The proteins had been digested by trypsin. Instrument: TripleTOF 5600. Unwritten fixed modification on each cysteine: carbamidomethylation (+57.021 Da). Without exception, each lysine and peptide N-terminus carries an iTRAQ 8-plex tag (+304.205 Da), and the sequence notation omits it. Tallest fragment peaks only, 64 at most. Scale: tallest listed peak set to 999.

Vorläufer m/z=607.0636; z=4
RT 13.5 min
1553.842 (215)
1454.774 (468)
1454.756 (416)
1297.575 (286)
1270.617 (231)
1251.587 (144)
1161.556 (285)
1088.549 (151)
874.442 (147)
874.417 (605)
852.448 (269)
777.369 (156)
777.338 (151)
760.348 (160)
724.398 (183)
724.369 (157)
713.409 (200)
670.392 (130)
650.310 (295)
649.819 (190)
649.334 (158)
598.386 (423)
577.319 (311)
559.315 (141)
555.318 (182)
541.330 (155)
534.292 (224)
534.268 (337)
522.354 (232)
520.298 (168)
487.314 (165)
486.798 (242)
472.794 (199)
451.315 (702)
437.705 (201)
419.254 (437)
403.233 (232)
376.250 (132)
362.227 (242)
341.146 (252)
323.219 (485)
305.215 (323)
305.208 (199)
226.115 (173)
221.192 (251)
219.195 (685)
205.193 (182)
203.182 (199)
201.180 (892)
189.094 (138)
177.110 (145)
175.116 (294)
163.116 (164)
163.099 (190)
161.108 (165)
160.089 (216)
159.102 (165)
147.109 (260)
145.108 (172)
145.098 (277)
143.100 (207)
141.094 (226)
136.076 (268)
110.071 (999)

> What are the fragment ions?
110.071 -> immonium H, 451.315 -> y1+, 419.254 -> b2+, 598.386 -> y2+, 577.319 -> b4+, 1161.556 -> b10+, 852.448 -> b7+, 362.227 -> b1+, 713.409 -> y3+, 649.819 -> b11++, 724.398 -> b5+, 555.318 -> y7-H2O++, 520.298 -> b3+, 559.315 -> b4-H2O+

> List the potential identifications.
* GGTGFAGHGDHLEATDFK	99%

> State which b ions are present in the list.
b1, b2, b3, b4, b5, b7, b10 and b11.